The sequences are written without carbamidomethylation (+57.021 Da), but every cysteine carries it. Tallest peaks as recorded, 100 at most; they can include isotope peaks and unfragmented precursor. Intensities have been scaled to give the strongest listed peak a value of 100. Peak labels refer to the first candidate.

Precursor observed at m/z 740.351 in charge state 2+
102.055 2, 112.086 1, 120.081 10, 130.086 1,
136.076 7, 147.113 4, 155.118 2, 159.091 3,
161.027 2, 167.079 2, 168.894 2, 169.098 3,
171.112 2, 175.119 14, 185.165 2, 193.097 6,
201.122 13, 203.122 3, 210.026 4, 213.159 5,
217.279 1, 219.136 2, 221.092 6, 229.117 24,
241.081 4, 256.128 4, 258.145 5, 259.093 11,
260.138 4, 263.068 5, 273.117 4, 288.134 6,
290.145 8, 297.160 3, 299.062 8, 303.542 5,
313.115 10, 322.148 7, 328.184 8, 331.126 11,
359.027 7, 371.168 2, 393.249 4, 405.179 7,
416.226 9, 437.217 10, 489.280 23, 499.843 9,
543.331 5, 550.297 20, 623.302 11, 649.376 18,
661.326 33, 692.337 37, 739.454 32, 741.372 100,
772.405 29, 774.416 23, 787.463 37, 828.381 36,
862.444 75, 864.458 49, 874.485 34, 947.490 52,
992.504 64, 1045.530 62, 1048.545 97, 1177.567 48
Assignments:
mz,ion
175.119,y1 +R
290.145,y2 +D
437.217,y3 +F
550.297,y4 +L
864.458,y7 +SQV
221.092,b2 +GY
273.117,y2-NH3
947.490,y8-CH4SO
1048.545,y9-CH4SO
193.097,a2
112.086,imm. R-NH3
120.081,imm. F
136.076,imm. Y
Suggested sequence: GYFTM[+15.9949]SQVLFDR
P(correct): 90%
Monoisotopic mass: 1478.6864 Da
Intensity explained: 25%
Bond coverage: 6 of 11
Protein match: Uncharacterized protein (CHLRE_13g573900v5, A8HSY0)
Observed mass: 1478.687 Da

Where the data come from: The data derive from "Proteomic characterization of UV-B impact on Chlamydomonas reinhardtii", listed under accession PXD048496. Biological source: Chlamydomonas reinhardtii. The study examines how UV-B exposure changes the proteome of the green alga Chlamydomonas reinhardtii, with attention to photoprotection and light-harvesting complex proteins. Cells were exposed to UV-B or kept under a UV-B-blocking filter, both under dim white light, for 16 h, in three biological replicates each. Conditions of this sample: material: cells, membrane-enriched pellet; treatment: control (UV-B blocked); time: 16 h; medium: High Salt Medium. Protease used: trypsin. What were the spectra measured on? Q Exactive HF.